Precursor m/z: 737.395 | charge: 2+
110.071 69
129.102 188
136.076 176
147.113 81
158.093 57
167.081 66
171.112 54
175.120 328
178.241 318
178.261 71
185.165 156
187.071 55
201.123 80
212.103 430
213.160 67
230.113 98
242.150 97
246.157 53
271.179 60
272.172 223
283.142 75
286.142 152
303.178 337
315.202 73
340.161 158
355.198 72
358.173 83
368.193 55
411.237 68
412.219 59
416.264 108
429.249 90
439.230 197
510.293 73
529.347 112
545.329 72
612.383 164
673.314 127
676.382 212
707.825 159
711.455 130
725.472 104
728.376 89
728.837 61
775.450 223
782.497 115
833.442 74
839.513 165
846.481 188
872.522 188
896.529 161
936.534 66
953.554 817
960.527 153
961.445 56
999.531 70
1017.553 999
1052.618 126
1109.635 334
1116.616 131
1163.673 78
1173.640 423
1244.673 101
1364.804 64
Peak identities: 175.12 y(1) +R, 246.16 y(2) +A, 303.18 y(3) +G, 416.26 y(4) +I, 529.35 y(5) +L, 676.38 y(6) +M(ox), 775.45 y(7) +V, 846.48 y(8) +A, 960.53 y(9) +N, 1017.55 y(10) +G, 1116.62 y(11) +V, 1173.64 y(12) +G, 1244.67 y(13) +A, 230.11 b(3) +GTA, 358.17 b(5) +AG, 158.09 y(1)-NH3, 612.38 y(6)-CH4SO, 711.46 y(7)-CH4SO, 896.53 y(9)-CH4SO, 953.55 y(10)-CH4SO, 1052.62 y(11)-CH4SO, 1109.64 y(12)-CH4SO, 212.10 b(3)-H2O, 283.14 b(4)-H2O, 340.16 b(5)-H2O, 439.23 b(6)-H2O, 171.11 AV internal, 242.15 IGA internal
Best match: GTAAGVGNAVM(ox)LIGAR
Chance of being right: 99%
Not ruled out: none in contention
Theoretical neutral mass: 1472.7769 Da
Explained intensity: 63%
Bond coverage: 13 of 15
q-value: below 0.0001
Measured neutral mass: 1472.775 Da
Residues whose order the peaks leave open: G1-A3

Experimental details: The sample comes from Moorella thermoacetica ATCC 39073. Sample conditions: strain: ATCC 39073. The digest was prepared with trypsin. Run on Orbitrap Fusion Lumos, fragmented with HCD.